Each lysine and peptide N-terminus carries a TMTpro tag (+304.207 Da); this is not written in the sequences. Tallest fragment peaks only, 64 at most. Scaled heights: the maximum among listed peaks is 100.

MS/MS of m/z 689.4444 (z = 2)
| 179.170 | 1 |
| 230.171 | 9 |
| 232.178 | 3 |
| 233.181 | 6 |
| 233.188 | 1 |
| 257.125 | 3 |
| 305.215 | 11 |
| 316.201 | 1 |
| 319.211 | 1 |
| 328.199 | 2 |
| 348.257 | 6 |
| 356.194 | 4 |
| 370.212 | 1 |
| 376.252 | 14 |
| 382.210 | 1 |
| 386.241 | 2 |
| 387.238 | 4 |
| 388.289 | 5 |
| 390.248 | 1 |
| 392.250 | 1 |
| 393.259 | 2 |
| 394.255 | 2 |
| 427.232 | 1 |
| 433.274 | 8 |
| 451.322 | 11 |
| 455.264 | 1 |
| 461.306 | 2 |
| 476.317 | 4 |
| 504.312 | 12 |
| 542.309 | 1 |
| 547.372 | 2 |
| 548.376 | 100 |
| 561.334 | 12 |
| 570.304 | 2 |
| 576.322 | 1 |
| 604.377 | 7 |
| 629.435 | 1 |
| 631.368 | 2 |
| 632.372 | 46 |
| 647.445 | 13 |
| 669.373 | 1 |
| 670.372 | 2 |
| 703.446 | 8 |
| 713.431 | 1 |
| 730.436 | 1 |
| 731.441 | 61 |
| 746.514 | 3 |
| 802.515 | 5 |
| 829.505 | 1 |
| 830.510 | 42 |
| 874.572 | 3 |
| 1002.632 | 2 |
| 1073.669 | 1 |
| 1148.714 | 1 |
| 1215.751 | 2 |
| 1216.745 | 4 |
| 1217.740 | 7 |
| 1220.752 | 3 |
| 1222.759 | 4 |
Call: AGAGAVVPK
How sure: 0.99
Alternatives: -
Modifications: only the fixed ones; Formula: C50[13C]14H110N12[15N]4O16; Backbone bonds with an ion: 8 of 8; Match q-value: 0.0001; Protein: NADH dehydrogenase [ubiquinone] iron-sulfur protein 7, mitochondrial (Ndufs7, Q9DC70); Position in protein: 54-62; Protein's organism: Mus musculus; Stretches of unproven order: none
Assigned peaks: 257.125 int(GAGA), 305.215 intact tag, 348.257 a(1), 376.252 b(1), 433.274 b(2), 451.322 y(1), 476.317 a(3), 504.312 b(3), 548.376 y(2), 561.334 b(4), 604.377 a(5), 629.435 y(3)-H2O, 632.372 b(5), 647.445 y(3), 703.446 a(6), 713.431 b(6)-H2O, 731.441 b(6), 746.514 y(4), 802.515 a(7), 830.510 b(7), 874.572 y(6), 1002.632 y(8)

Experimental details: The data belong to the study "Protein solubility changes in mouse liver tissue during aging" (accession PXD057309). The sample was prepared from Mus musculus. The study examines how protein solubility changes in mouse liver with age, profiling soluble and insoluble (insolubilome) protein fractions. Liver tissue fractions from mice of different ages were TMT 18-plex labelled, pooled and fractionated, so each run holds all conditions. Sample details: run type: fraction series; material: liver; fraction: 48. Proteins were digested with trypsin. Fragmentation was carried out by HCD, with Orbitrap Exploris 480 as the instrument.